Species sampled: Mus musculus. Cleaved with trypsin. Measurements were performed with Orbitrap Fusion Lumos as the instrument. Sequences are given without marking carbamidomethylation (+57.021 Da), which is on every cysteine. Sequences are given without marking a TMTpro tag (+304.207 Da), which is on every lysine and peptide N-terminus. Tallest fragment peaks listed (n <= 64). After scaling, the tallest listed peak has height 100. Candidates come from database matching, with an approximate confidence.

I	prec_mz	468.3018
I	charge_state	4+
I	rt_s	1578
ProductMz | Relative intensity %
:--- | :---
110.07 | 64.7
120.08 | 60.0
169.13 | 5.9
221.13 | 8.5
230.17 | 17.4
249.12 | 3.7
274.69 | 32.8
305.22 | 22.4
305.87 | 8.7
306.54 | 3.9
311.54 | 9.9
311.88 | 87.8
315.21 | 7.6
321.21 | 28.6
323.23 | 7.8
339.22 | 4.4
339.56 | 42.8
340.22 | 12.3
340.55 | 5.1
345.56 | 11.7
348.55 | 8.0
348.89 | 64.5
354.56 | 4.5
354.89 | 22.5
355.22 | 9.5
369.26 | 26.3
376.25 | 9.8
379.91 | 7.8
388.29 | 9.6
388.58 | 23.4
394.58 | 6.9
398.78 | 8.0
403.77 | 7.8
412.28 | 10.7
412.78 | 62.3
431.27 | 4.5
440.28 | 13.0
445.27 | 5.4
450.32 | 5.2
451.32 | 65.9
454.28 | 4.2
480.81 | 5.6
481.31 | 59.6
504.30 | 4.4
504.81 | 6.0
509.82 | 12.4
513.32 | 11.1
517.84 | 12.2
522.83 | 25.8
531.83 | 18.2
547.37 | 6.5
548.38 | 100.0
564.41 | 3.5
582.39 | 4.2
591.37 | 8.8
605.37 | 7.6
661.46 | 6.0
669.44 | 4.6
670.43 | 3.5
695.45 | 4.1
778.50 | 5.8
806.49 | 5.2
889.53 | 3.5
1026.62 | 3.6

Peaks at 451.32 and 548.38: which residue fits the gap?
A residue mass of 97.05, that of proline (P), matches the observed gap of 97.06.

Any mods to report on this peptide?
No.

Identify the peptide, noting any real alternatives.
1) KSHTFLPK - 99%

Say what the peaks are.
451.32 y1 +K
548.38 y2 +P
274.69 y2^2+
661.46 y3 +L
369.26 b1^2+ +K
412.78 b2^2+ +S
481.31 b3^2+ +H
321.21 b3^3+
531.83 b4^2+ +T
354.89 b4^3+
605.37 b5^2+ +F
403.77 b2-18^2+
522.83 b4-18^2+
221.13 internal TF-28
249.12 internal TF
110.07 Imm-H
120.08 Imm-F
305.22 intact tag

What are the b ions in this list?
b1, b2, b3, b4 and b5.

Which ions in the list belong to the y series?
y1, y2 and y3.

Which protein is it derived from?
2',3'-cyclic-nucleotide 3'-phosphodiesterase (Cnp, P16330), residues 8 to 15.

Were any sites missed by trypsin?
1, located after K1.